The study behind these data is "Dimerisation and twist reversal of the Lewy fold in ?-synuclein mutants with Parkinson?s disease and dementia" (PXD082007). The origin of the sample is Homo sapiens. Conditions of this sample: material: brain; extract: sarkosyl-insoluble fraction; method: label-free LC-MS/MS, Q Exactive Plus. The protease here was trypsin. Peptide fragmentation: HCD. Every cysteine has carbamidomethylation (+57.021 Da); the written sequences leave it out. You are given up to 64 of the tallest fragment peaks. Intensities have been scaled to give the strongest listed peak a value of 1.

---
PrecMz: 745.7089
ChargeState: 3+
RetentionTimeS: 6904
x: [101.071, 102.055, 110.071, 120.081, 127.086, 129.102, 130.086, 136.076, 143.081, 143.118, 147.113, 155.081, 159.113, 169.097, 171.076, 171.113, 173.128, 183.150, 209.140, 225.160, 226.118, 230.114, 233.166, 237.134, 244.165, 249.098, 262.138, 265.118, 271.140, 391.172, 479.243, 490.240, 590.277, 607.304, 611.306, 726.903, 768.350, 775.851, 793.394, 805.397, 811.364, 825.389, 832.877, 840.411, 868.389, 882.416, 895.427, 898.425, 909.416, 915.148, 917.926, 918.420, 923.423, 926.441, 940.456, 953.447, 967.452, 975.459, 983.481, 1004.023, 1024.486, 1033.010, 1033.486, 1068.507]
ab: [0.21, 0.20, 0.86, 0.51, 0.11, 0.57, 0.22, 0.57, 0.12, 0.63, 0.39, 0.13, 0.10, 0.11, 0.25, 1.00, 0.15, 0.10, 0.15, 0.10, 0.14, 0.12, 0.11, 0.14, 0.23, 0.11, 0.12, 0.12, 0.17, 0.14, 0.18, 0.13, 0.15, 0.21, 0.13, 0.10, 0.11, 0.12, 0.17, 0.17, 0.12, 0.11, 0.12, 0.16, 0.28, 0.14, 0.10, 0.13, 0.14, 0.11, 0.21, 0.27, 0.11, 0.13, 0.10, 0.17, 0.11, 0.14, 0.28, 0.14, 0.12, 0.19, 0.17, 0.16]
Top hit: VAVNGVQLHYQQTGEGDHAVL
ID confidence: 70%
Alternative assignments: none of these - 30%
Peak labels: Imm-Q = 101.071; Imm-E = 102.055; Imm-H = 110.071; Imm-Y = 136.076; a2 = 143.118; b2 = 171.113; int VNG = 271.140; y6 = 611.306; y14-NH3^2+ = 775.851; y9 = 898.425; y17-NH3^2+ = 917.926; y17-NH3^2+ isotope = 918.420; y17^2+ = 926.441; b18^2+ = 967.452; y18^2+ = 983.481; y19-NH3^2+ = 1024.486; y19^2+ = 1033.010; y20^2+ = 1068.507